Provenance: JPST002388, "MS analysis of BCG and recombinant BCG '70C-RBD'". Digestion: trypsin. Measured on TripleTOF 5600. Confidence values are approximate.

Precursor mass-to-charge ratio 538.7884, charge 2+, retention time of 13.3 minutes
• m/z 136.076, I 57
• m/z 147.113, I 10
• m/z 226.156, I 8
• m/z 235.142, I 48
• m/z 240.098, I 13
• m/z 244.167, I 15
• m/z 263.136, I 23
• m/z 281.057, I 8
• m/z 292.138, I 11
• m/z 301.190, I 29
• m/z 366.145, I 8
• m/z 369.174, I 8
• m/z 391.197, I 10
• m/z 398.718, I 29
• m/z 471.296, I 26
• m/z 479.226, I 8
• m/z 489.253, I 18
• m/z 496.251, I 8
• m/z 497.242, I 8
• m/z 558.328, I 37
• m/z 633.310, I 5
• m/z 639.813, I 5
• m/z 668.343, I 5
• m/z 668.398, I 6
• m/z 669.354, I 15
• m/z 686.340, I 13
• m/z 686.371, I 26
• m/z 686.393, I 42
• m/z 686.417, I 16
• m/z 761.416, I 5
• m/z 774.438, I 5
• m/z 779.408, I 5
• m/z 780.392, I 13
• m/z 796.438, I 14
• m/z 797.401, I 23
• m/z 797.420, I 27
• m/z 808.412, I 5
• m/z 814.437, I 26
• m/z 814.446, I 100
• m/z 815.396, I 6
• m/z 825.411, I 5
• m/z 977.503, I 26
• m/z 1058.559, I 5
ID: VYQQSGLGPK - high
Formula: C48H77N13O15 | Calculated mass: 1075.5662 Da | Precursor error: -3.7 ppm | Share of listed intensity explained: 69% | Cleavages seen: 8 of 9 | Measured neutral mass: 1075.562 Da | Residues whose order the peaks leave open: G6-L7
Assignments: y8 at 814.45 | Imm-Y at 136.08 | a2 at 235.14 | y7 at 686.39 | y6 at 558.33 | y3 at 301.19 | y8-H2O^2 at 398.72 | y8-NH3 at 797.42 | y5 at 471.30 | y9 at 977.50 | b2 at 263.14 | y9^2 at 489.25 | y2 at 244.17 | y7-NH3 at 669.35 | y8-H2O at 796.44 | y1 at 147.11 | b3 at 391.20 | y2-H2O at 226.16 | b8-H2O at 815.40